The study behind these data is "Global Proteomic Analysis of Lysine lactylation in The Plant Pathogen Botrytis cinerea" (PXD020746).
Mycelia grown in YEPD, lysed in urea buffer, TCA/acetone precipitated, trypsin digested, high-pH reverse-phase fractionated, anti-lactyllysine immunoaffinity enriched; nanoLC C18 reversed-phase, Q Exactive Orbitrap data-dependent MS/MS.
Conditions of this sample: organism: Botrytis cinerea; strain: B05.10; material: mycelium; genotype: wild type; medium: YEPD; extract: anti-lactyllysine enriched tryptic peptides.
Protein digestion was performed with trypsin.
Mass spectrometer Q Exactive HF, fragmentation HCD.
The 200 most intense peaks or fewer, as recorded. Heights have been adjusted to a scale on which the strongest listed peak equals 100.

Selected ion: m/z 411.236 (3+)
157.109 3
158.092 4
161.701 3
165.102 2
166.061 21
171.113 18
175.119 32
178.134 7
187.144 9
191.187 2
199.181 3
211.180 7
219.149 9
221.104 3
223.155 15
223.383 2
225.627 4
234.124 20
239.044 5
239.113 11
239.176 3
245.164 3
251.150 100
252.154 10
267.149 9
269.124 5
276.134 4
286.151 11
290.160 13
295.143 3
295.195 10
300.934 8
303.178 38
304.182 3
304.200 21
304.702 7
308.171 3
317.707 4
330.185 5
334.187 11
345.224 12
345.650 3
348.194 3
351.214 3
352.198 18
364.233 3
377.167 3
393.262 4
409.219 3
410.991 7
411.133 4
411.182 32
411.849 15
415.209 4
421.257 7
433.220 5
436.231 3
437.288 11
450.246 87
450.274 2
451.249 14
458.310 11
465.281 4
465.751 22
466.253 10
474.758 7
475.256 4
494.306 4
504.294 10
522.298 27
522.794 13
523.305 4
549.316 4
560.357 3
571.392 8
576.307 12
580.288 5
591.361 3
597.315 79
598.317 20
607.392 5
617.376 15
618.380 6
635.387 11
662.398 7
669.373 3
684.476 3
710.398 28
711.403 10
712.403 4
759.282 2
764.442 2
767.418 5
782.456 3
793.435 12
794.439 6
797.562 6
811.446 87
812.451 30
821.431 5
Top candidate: GILHTIFFQR
Probability: 0.99
Other candidates: n/a
Explained intensity: 67%
Observed mass: 1230.686 Da
Order not fixed by the main ion series: G1-I2
Fragment ions:
y1-18: 157.109
y1-17: 158.092
b2: 171.113
y1: 175.119
int. HT-18: 221.104
int. LH-28: 223.155
y3^2: 225.627
int. HT: 239.113
int. LH: 251.150
int. LH 13C: 252.154
int. FF-28: 267.149
int. FQ: 276.134
y2-17: 286.151
int. FF: 295.143
y2: 303.178
y2 13C: 304.182
int. LHT-18: 334.187
int. LHT: 352.198
int. ILH: 364.233
a4: 393.262
b4: 421.257
y3-17: 433.220
y3: 450.246
y3 13C: 451.249
int. ILHT: 465.281
y7-18^2: 465.751
y7-18^2 13C: 466.253
y7^2: 474.758
y7^2 13C: 475.256
b5-18: 504.294
y4-17: 580.288
y4: 597.315
y4 13C: 598.317
a6: 607.392
b6-18: 617.376
b6-18 13C: 618.380
b6: 635.387
y5: 710.398
y5 13C: 711.403
y5 13C2: 712.403
b7-18: 764.442
b7: 782.456
y6-18: 793.435
y6-18 13C: 794.439
y6: 811.446
y6 13C: 812.451
Likely co-fragmented peptide: LNAHLLILAVR, 3+, precursor 411.60. Ions: y3 345.224, b4 436.231, y4 458.310, b5 549.316, y5 571.392, b6 662.398, y6 684.476, y7 797.562